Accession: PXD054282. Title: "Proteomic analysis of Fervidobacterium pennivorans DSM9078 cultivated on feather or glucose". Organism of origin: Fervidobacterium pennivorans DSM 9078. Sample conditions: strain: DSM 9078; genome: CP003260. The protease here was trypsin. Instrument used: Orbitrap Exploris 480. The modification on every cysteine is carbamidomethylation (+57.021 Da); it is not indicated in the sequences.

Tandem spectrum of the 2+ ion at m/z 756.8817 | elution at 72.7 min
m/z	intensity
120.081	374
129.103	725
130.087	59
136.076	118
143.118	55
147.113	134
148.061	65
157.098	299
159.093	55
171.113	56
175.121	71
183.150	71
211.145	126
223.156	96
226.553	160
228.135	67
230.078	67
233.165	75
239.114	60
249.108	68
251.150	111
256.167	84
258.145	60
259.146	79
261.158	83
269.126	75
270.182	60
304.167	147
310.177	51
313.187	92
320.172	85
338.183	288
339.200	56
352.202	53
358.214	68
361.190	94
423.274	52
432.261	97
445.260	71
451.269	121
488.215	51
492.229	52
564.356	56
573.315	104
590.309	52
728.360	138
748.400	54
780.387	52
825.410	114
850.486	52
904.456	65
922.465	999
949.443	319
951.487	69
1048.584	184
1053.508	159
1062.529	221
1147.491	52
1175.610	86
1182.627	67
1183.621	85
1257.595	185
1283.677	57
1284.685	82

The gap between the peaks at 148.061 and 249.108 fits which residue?
Gap: 101.047 | Match: threonine (T) | Residue mass: 101.048

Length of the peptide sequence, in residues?
It has 14 residues.

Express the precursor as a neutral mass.
Take the m/z, subtract 1.00728, multiply what remains by 2, and you get 1511.749 Da.

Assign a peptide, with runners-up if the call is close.
GVVGFMPPHLQTTE (0.99)

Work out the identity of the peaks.
148.06 y_1, 249.11 y_2, 728.36 y_6, 825.41 y_7, 1053.51 y_9, 1257.60 y_11, 157.10 b_2, 256.17 b_3, 313.19 b_4, 922.47 b_9, 904.46 b_9-H2O, 129.10 a_2, 223.16 internal HL-CO, 251.15 internal HL, 304.17 internal VGF, 445.26 internal PPHL, 573.32 internal PPHLQ, 120.08 imm(F)